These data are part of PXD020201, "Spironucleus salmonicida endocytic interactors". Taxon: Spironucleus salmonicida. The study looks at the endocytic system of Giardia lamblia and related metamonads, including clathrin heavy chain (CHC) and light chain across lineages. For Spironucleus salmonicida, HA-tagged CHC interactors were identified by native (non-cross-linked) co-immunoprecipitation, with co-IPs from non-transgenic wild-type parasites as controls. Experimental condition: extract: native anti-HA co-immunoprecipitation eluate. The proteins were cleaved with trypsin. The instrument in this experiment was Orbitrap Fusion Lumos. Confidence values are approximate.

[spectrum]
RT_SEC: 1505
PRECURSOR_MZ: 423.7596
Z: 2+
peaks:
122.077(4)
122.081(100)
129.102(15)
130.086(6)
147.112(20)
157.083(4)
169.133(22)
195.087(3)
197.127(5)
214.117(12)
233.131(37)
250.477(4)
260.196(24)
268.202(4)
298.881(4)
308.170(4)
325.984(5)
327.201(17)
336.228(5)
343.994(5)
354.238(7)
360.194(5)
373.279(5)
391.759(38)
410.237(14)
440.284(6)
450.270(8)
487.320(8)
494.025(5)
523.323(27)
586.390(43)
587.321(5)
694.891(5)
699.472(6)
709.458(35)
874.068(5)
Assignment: M[Oxidation]IVNILK
Chance of being right: 99%
Runners-up: none
Modifications: oxidation on M1
Precursor mass error: +0.2 ppm
Backbone bonds with an ion: 6 of 6
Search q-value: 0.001
Taxon: Spironucleus salmonicida
Observed mass: 845.505 Da
Order not shown by the fragments: none
Fragment annotation: y1 at 147.112, y2 at 260.196, y3 at 373.279, y4 at 487.320, y5 at 586.390, y6 at 699.472, b3 at 360.194, b5 at 587.321, y1-H2O at 129.102, y1-NH3 at 130.086, b2-CH4SO at 197.127, b4-CH4SO at 410.237, b5-CH4SO at 523.323, a2 at 233.131, precursor-CH4SO^2 at 391.759, internal-IVN at 327.201, internal-IVNI at 440.284